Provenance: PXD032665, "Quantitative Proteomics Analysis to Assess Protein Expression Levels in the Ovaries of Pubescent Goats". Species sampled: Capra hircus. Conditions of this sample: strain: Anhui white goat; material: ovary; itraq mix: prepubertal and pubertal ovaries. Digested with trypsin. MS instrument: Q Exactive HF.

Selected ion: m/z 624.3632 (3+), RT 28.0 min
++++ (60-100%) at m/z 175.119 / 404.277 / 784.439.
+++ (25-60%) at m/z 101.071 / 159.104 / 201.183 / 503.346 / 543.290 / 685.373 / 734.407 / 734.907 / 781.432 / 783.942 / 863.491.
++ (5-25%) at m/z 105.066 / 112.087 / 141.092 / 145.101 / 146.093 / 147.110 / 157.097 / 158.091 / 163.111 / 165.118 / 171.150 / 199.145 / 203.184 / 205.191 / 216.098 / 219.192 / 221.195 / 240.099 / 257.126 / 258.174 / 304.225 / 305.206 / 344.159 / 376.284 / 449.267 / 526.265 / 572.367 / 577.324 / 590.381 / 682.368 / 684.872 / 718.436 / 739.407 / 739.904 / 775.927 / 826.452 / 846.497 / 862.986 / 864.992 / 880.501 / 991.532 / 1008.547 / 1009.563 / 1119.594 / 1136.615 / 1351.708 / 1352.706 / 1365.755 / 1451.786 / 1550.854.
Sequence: (+304.21)-VVSQQQVVRPAAER
How sure: 99%
Modifications: an iTRAQ 8-plex tag on the N-terminus
Elemental formula: C73[13C]7H139N26[15N]O24
Calculated mass: 1870.0691 Da
Bond coverage: 8 of 13
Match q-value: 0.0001
From protein: Ubiquitin carboxyl-terminal hydrolase (USP10, A0A452G532)
Residues: 772-785
Protein's organism: Capra hircus
Stretches of unproven order: V7-R9, P10-E13
Assigned peaks: 101.07 Imm-Q; 112.09 Imm-R-NH3; 158.09 y(1)-NH3; 171.15 int(VV-CO); 175.12 y(1); 199.15 int(VV); 216.10 int(SQ); 257.13 int(QQ); 344.16 int(SQQ); 376.28 a(1); 404.28 b(1); 449.27 y(8)++; 503.35 b(2); 526.27 y(5)-NH3; 543.29 y(5); 572.37 b(3)-H2O; 577.32 y(10)++; 590.38 b(3); 682.37 y(6)-NH3; 684.87 y(12)++; 685.37 y(12)++ 13C; 718.44 b(4); 734.41 y(13)++; 734.91 y(13)++ 13C; 781.43 y(7)-NH3; 846.50 b(5); 880.50 y(8)-NH3; 1008.55 y(9)-NH3; 1136.62 y(10)-NH3; 1351.71 y(12)-NH3; 1352.71 y(12)-NH3 13C